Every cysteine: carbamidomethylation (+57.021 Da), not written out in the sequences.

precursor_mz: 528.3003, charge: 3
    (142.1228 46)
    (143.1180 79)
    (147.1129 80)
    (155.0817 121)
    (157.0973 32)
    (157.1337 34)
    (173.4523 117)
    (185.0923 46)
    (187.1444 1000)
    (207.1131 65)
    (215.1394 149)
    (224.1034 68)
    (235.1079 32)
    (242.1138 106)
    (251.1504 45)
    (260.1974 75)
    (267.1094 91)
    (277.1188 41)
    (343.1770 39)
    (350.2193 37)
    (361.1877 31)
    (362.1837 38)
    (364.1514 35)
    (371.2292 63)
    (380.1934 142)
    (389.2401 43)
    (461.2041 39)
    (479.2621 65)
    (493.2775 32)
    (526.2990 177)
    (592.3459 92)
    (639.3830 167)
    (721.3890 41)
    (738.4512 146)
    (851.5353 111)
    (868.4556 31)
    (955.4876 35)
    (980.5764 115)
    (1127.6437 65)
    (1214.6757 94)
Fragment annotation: 147.1129: y1; 155.0817: internal GP; 157.0973: internal PS-CO; 185.0923: internal PS; 187.1444: a2; 207.1131: internal SF-CO; 215.1394: b2; 224.1034: internal GPS-H2O; 235.1079: internal SF; 242.1138: internal GPS; 251.1504: internal LH; 260.1974: y2; 267.1094: internal HE; 277.1188: internal FE; 350.2193: internal VLH; 362.1837: internal LHE-H2O; 364.1514: internal SFE; 371.2292: y3-H2O; 380.1934: internal LHE; 389.2401: y3; 461.2041: internal PSFE; 479.2621: internal VLHE; 493.2775: internal LHEI; 526.2990: y4; 639.3830: y5; 738.4512: y6; 851.5353: y7; 980.5764: y8; 1127.6437: y9; 1214.6757: y10
Peptide call: TLGPSFEIVLHEIK - very strong, 99%
Modifications: none
Elemental formula: C74H119N17O21
Precursor mass error: +1.5 ppm
Share of listed intensity explained: 86%
Protein: YheO-like protein (HMPREF0397_1801, D5RF16)
Protein positions: 19-32

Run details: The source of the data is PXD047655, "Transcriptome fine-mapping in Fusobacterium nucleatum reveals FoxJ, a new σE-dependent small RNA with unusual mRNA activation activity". This one is from Fusobacterium nucleatum subsp. nucleatum ATCC 23726. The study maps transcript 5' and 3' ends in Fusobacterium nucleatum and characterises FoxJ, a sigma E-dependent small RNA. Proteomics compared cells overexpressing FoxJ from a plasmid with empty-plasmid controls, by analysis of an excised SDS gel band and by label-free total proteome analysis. Experimental condition: strain: ATCC 23726; material: cells; genome: NZ_CP028109.1. Enzymatic digestion was performed using trypsin. Measured on Orbitrap Fusion (HCD).